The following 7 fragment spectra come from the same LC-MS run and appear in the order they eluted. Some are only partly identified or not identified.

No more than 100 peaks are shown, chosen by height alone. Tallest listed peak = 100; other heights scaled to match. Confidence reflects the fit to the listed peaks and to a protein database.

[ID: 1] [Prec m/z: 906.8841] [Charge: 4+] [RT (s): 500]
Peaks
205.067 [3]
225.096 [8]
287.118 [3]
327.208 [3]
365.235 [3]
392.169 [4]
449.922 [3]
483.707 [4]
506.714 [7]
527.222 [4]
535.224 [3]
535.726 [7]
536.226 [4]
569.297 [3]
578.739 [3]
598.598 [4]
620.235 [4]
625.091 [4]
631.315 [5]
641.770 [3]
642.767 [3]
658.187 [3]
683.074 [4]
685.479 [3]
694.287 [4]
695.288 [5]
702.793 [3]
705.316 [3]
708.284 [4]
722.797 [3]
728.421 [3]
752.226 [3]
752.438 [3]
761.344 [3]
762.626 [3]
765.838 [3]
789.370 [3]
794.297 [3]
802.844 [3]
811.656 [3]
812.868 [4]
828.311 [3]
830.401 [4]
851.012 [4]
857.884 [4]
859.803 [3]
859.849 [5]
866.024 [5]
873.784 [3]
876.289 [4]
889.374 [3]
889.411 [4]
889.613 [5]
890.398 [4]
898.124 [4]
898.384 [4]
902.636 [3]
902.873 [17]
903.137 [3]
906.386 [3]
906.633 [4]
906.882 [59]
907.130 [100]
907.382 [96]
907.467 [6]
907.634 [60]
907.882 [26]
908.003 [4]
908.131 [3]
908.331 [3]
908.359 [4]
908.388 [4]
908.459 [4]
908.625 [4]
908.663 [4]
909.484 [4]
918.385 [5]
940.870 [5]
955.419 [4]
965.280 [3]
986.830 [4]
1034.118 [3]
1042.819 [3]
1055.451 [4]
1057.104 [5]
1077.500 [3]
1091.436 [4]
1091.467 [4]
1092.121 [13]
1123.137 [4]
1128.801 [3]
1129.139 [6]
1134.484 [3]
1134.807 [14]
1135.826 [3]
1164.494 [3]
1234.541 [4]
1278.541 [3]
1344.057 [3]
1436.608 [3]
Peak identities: 789.37 = y7+, 890.40 = y8+, 765.84 = y15++, 1055.45 = y21++, 1278.54 = y26++, 1091.47 = y33+++, 225.10 = b2+, 527.22 = b5+, 506.71 = b9++, 535.22 = b10++, 578.74 = b11++, 694.29 = b14++, 641.77 = b13-H2O++, 902.64 = parent-NH3++++, 906.88 = parent++++, 907.13 = parent++++ M+1, 907.38 = parent++++ M+2, 907.63 = parent++++ M+3
Proposed peptide: SHQSSYGQHGSGSSQSSGYGQHGSSSGQTSGFGQ(+0.98)HR (confidence 75%); another sequence or form (confidence 25%)
Precursor neutral mass: 3623.507 Da

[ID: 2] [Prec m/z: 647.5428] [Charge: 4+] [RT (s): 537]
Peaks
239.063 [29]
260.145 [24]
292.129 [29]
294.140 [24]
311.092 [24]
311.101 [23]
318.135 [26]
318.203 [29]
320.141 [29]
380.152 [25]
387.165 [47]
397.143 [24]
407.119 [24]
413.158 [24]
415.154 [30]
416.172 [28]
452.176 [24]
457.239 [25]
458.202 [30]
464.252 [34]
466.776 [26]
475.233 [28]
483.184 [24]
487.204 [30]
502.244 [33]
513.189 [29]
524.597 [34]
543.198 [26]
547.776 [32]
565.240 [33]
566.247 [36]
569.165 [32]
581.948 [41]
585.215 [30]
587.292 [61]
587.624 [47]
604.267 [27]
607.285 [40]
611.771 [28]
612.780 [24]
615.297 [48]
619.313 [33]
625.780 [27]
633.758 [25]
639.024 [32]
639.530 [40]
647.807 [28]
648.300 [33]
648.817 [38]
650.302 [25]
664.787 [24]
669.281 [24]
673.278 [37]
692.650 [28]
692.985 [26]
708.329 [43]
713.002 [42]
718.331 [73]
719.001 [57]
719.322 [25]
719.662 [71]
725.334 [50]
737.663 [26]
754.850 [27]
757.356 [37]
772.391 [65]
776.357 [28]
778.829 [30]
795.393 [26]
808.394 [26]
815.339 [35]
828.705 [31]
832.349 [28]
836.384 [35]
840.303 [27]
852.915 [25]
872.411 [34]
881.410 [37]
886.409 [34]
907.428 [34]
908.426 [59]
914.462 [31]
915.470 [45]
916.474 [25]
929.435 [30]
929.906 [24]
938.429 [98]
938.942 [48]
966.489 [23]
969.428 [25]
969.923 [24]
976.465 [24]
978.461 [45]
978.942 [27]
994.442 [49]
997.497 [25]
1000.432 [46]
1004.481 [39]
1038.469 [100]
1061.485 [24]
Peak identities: 718.33 = y8+, 587.29 = y12++, 938.43 = y19++, 1038.47 = y21++, 692.65 = y21+++, 415.15 = b4+, 872.41 = y18-NH3++, 994.44 = y20-NH3++, 397.14 = b4-H2O+, 692.99 = y21+++ M+1
Proposed peptide: DANNPAEN(+0.98)GDAKTDQAQKAEGAGDAK (confidence 35%); DANNPAENGDAKTDQ(+0.98)AQKAEGAGDAK (confidence 10%); DANNPAENGDAKTDQAQ(+0.98)KAEGAGDAK (confidence 10%); another sequence or form (confidence 45%)
Precursor neutral mass: 2586.142 Da

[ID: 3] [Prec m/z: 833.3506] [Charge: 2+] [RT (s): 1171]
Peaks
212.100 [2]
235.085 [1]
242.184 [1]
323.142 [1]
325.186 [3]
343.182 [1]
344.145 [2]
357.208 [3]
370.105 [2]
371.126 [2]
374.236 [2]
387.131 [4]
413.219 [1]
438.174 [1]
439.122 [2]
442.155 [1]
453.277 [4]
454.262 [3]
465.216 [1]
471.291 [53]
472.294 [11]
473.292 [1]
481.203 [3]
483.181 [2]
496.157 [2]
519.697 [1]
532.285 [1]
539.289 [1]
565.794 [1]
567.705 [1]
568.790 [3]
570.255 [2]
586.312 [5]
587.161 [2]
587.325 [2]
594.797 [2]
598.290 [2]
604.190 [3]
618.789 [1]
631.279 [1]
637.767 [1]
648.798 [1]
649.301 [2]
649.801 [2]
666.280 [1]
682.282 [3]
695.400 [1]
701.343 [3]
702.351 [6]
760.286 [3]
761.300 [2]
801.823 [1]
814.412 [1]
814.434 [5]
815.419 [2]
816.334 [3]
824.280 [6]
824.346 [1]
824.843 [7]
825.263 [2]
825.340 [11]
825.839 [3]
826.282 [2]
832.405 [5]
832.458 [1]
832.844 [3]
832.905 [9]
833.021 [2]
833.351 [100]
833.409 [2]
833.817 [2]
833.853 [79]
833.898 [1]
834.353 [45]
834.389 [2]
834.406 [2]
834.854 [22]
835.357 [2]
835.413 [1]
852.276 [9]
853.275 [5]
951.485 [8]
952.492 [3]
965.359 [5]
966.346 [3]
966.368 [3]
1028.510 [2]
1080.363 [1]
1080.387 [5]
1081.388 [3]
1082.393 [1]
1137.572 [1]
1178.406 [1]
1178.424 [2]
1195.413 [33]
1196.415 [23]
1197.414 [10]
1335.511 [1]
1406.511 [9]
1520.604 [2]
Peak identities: no assignments
Proposed peptide: not identified
Precursor neutral mass: 1664.687 Da

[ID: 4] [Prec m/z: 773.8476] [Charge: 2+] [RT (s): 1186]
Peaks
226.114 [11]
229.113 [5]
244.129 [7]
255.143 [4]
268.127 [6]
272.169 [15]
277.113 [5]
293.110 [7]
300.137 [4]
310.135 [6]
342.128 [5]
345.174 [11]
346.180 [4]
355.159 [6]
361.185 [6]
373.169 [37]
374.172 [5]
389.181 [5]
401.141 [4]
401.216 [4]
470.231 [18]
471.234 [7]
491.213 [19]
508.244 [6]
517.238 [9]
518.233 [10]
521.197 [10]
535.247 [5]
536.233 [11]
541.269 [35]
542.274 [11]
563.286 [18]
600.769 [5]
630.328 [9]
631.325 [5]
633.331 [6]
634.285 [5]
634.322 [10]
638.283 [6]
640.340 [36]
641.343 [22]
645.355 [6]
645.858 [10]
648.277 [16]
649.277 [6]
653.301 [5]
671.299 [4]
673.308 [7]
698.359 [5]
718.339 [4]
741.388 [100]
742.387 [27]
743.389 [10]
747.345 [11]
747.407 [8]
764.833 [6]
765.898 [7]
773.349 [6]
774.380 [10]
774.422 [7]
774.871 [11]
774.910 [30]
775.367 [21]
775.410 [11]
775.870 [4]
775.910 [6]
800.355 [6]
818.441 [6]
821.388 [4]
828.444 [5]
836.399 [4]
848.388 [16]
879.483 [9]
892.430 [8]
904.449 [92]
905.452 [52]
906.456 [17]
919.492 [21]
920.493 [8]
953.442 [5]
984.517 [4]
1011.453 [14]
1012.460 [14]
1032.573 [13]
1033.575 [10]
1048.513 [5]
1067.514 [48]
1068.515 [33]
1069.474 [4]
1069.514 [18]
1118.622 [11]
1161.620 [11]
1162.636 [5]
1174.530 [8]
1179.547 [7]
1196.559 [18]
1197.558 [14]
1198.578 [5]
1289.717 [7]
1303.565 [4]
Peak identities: no assignments
Proposed peptide: unassigned
Precursor neutral mass: 1545.681 Da

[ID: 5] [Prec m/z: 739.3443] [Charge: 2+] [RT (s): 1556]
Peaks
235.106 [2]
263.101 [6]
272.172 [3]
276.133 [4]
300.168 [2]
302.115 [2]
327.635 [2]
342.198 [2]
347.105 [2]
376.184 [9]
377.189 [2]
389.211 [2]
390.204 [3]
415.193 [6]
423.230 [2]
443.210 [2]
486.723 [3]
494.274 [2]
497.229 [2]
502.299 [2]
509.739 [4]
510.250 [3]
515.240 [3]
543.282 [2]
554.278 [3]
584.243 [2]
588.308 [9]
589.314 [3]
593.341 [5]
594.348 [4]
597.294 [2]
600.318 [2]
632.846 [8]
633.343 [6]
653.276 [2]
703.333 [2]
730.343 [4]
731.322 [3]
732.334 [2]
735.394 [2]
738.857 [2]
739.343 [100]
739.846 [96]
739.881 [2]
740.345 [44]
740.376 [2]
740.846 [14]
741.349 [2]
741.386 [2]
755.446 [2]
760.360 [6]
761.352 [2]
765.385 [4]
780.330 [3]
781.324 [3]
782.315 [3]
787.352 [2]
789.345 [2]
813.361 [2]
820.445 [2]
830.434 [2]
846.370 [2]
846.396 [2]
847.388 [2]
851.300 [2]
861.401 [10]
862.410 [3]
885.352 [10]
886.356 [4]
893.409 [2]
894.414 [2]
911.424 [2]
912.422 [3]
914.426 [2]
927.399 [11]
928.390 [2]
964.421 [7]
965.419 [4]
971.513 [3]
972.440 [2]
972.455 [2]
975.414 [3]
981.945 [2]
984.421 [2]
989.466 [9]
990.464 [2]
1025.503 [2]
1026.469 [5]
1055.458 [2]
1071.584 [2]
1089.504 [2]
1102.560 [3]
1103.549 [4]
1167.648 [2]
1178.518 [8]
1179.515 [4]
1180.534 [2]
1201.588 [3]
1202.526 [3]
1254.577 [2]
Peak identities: 423.23 = y3+, 494.27 = y4+, 593.34 = y5+, 765.39 = y7+, 885.35 = b8+, 984.42 = b9+, 1055.46 = b10+, 1202.53 = b11+, 730.34 = parent-H2O++, 739.34 = parent++, 594.35 = y5+ M+1, 739.85 = parent++ M+1, 740.35 = parent++ M+2, 740.85 = parent++ M+3, 886.36 = b8+ M+1
Proposed peptide: C(+39.99)LRDNAGDVAFTR (confidence 35%); another sequence or form (confidence 65%)
Precursor neutral mass: 1476.674 Da

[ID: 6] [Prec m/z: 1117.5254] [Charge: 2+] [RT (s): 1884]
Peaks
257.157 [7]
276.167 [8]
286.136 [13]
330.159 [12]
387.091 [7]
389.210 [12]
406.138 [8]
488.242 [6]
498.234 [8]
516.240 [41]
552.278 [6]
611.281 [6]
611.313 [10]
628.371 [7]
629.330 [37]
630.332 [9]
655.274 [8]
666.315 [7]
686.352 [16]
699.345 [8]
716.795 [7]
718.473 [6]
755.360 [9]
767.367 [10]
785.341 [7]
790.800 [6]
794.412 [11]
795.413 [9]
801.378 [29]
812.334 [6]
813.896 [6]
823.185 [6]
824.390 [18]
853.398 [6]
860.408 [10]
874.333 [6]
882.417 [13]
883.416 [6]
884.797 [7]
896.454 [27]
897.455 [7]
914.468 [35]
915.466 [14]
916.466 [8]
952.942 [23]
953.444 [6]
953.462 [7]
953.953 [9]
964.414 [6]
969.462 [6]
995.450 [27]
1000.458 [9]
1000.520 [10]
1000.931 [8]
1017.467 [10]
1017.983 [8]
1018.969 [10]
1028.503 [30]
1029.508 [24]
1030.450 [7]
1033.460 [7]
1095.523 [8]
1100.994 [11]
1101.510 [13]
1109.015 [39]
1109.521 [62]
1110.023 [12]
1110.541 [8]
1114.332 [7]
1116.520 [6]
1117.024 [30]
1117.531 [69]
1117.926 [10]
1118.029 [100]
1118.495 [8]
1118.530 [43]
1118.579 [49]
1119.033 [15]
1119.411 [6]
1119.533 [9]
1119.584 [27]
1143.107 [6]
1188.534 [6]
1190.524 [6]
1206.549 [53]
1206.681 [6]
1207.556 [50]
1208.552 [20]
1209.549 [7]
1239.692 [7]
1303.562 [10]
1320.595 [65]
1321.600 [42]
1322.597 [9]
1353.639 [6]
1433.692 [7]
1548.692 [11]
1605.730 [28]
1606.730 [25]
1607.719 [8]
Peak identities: 389.21 = y3+, 552.28 = y4+, 1109.52 = y10+, 1206.55 = y11+, 1320.60 = y12+, 1433.69 = y13+, 1548.69 = y14+, 1605.73 = y15+, 952.94 = y17++, 1017.47 = y18++, 330.16 = b3+, 516.24 = b4+, 629.33 = b5+, 686.35 = b6+, 801.38 = b7+, 914.47 = b8+, 1028.50 = b9+, 257.16 = y2-H2O+, 1188.53 = y11-H2O+, 1303.56 = y12-NH3+, 498.23 = b4-H2O+, 611.31 = b5-H2O+, 896.45 = b8-H2O+, 1109.02 = parent-NH3++, 1117.53 = parent++, 286.14 = internal-IGD, 630.33 = b5+ M+1, 897.46 = b8-H2O+ M+1, 915.47 = b8+ M+1, 916.47 = b8+ M+2, 953.44 = y17++ M+1, 953.95 = y17++ M+2, 1029.51 = b9+ M+1, 1118.03 = parent++ M+1, 1118.53 = parent++ M+2, 1119.03 = parent++ M+3, 1207.56 = y11+ M+1, 1208.55 = y11+ M+2, 1209.55 = y11+ M+3, 1321.60 = y12+ M+1, 1322.60 = y12+ M+2, 1606.73 = y15+ M+1
Proposed peptide: SLEWIGDINPNN(+0.98)GGTIYNQK (confidence 80%); SLEWIGDINPN(+0.98)NGGTIYNQK (confidence 10%)
Species: Mus musculus | Precursor neutral mass: 2233.036 Da

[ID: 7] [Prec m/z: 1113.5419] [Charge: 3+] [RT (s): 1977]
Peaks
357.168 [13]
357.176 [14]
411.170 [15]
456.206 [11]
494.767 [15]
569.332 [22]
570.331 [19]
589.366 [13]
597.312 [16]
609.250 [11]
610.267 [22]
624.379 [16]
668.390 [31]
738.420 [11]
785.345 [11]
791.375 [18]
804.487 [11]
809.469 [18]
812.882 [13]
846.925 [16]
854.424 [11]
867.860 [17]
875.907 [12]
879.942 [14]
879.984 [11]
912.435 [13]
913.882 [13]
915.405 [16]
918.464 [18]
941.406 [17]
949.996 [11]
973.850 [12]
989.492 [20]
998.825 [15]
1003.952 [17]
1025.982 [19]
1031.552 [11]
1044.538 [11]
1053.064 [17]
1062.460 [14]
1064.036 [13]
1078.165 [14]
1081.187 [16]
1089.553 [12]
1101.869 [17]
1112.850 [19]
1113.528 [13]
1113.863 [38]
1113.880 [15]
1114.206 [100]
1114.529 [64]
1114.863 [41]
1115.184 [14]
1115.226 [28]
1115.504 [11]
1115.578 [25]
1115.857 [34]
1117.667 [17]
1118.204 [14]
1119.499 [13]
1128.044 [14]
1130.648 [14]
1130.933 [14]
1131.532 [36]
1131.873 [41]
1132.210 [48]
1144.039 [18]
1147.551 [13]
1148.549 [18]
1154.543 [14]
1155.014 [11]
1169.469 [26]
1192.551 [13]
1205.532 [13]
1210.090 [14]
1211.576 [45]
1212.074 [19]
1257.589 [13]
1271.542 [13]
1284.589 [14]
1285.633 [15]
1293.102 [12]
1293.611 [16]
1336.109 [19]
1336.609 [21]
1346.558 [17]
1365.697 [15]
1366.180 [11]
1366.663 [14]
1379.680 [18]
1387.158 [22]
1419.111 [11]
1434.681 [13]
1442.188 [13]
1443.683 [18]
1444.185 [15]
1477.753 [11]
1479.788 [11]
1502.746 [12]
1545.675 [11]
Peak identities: 918.46 = y8+, 1031.55 = y9+, 879.94 = y17++, 1128.04 = y21++, 1192.55 = y22++, 1336.11 = y25++, 1442.19 = y27++, 357.18 = b3+, 569.33 = b5+, 668.39 = b6+, 1443.68 = b13+, 1003.95 = b19++, 1154.54 = b22++, 1365.70 = b26++, 1119.50 = y21-NH3++, 1336.61 = y25++ M+1
Proposed peptide: VQEVLVSAEEETEHPGNSATEALPLVPS(+79.97)PTK (confidence 35%); another sequence or form (confidence 65%)
Precursor neutral mass: 3337.604 Da

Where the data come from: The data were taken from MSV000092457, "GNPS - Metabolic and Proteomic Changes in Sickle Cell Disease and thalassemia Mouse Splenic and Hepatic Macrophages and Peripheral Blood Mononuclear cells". Source species: Mus musculus. Sample conditions: material: spleen macrophages; health: beta-thalassemia; genotype: Hbbth3/+ (heterozygous beta1/beta2 globin deletion). The enzyme used for digestion was trypsin. Measured on timsTOF Pro 2.